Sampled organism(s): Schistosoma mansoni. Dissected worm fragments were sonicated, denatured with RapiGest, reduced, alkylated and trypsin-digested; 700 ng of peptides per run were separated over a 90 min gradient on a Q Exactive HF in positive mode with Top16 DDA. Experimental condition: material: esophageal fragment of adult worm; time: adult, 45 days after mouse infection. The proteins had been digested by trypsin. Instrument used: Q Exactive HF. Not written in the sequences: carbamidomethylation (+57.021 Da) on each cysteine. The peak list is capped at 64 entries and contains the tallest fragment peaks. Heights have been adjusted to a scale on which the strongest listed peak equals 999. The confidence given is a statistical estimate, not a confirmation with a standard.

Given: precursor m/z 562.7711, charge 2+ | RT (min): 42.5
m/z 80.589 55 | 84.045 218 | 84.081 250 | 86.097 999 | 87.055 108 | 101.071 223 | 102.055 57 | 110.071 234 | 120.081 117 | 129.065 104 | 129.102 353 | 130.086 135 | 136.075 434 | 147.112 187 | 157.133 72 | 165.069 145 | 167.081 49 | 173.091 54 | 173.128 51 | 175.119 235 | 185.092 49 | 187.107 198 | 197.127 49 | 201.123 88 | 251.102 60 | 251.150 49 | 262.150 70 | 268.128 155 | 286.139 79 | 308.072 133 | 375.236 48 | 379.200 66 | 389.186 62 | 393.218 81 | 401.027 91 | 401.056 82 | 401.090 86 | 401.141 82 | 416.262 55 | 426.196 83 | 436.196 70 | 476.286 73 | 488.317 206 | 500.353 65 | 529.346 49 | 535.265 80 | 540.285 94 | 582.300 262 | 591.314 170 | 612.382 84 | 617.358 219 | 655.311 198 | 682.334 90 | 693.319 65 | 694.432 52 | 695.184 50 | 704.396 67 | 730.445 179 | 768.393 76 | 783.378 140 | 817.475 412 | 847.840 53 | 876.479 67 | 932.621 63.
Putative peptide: M[Oxidation]CSLEIISR
P(correct): 90%
Mods: oxidation on M1 | Precursor error: -7.9 ppm | Bonds covered: 7 of 8
Labelled peaks: immonium E-H2O (84.045), immonium L/I (86.097), immonium E (102.055), y1 (175.119), y2 (262.150), b2 (308.072), y3 (375.236), y4 (488.317), y5 (617.358), y6 (730.445), y7 (817.475)
Probably co-isolated: AGNDLDFM[Oxidation]VK, 2+, precursor 563.26. Ions: b2 (129.065), y1 (147.112), y3 (393.218), y4 (540.285), y5 (655.311), y6 (768.393)